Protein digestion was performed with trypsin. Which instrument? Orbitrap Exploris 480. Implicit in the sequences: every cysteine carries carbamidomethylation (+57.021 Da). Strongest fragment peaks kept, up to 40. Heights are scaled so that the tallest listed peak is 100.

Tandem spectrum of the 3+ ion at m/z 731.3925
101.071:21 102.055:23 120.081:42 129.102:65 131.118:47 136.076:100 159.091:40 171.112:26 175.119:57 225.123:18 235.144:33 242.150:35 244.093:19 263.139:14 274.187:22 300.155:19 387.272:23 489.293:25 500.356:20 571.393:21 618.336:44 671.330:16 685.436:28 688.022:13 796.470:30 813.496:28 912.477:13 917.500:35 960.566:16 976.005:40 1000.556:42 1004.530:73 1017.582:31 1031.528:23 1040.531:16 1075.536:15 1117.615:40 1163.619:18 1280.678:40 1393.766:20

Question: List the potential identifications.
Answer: IQDAQDKLYLSWLEWKR (probable)

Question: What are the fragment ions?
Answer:
imm. Y	136.076
y7	1004.530
y1	175.119
y4	618.336
y15++	976.005
imm. W	159.091
y9	1280.678
y8	1117.615
b2	242.150
y6	917.500
y3	489.293
imm. E	102.055
y16-NH3++	1031.528
imm. Q	101.071
y10	1393.766
internal-QD	244.093
b2-NH3	225.123
b9	1075.536
b8	912.477

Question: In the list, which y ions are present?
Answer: y1, y3, y4, y6, y7, y8, y9, y10 and y15.

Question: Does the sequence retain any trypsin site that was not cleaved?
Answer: Uncut after K7 and K16; total 2.

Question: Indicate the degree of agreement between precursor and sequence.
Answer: Referenced to the computed m/z of 731.3881, the error is +6.0 ppm.